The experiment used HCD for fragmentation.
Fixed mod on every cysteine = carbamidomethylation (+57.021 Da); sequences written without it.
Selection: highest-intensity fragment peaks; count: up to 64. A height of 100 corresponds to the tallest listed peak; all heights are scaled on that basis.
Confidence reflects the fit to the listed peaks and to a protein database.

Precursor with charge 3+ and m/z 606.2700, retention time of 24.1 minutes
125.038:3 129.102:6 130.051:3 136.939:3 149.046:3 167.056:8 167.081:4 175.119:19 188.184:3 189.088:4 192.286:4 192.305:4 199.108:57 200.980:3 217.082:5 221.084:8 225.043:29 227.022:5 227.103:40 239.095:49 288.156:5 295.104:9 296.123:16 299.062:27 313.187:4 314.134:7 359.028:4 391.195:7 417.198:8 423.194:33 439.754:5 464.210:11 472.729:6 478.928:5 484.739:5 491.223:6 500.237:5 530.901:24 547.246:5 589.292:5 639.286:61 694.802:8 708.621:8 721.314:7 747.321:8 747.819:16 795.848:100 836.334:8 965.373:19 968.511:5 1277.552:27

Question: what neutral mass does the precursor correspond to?
First m/z − 1.00728, then × 3: 1815.788 Da.

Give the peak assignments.
175.12 = y1 +R; 464.21 = y4 +SSD; 721.31 = y6 +QE; 836.33 = y7 +D; 965.37 = y8 +E; 547.25 = y9^2+ +K; 1277.55 = y11 +PS; 639.29 = y11^2+; 747.32 = y13^2+ +SE; 795.85 = y14^2+ +P; 530.90 = y14^3+; 227.10 = b2 +PE; 491.22 = b9^2+; 694.80 = y12-18^2+; 199.11 = a2; 189.09 = int(SE-28); 217.08 = int(SE); 296.12 = int(EPS-18); 313.19 = int(PSK); 314.13 = int(EPS)

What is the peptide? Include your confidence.
#1 PEPSEPSKEDQESSDR (confidence 0.99)